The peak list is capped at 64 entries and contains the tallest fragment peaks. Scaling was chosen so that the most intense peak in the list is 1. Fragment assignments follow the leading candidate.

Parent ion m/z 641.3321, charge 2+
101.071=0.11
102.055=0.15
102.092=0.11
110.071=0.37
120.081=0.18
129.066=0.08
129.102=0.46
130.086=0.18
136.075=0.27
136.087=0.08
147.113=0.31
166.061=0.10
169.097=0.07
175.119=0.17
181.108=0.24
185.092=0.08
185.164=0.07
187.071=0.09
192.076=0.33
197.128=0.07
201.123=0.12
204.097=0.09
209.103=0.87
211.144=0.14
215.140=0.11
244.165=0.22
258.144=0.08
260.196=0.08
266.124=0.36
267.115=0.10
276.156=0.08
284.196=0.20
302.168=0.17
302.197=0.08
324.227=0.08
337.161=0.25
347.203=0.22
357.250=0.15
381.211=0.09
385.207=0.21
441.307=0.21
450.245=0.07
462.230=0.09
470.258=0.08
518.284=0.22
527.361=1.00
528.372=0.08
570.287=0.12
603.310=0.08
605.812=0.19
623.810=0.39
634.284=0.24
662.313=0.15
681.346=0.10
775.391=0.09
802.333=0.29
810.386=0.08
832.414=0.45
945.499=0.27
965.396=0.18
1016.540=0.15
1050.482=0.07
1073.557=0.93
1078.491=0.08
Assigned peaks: 1073.56 y11; 209.10 b2; 832.41 y8; 110.07 H immonium; 266.12 b3; 945.50 y9; 337.16 b4; 181.11 a2; 347.20 y3; 284.20 int(LGL); 605.81 y12 2+; 175.12 y1; 102.06 E immonium; 662.31 y6; 1016.54 y10; 775.39 y7; 462.23 y4; 450.25 b5
Top candidate: AHGALGLAEDTAR
Confidence in the match: confident, 99%
Alternative assignments: none
Mass error: +1.8 ppm
Explained intensity: 41%
Backbone bonds with an ion: 10 of 12
Species: Danio rerio
Order not shown by the fragments: A8-E9, T11-A12

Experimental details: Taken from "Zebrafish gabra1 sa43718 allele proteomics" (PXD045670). The sample is from Danio rerio. Conditions of this sample: material: whole brain homogenate. The peptides come from proteins digested with trypsin. The peptides were measured on Q Exactive.